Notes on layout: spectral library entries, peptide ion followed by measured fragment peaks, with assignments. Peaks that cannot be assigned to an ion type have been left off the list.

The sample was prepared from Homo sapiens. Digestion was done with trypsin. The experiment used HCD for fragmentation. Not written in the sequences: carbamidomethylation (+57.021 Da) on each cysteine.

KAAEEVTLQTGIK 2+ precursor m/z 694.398
129.104 100 y1-18
130.088 8 y1-17
147.115 15 y1
200.142 10 b2
400.224 11 b4
418.273 17 y4
529.268 12 b5
685.407 40 precursor-18^2+
685.891 48 precursor-17^2+
743.436 11 y7-17
760.471 57 y7
842.469 19 b8
988.588 40 y9
1117.623 39 y10
1128.600 13 b11
1188.655 73 y11
1259.711 55 y12
Match probability: 0.99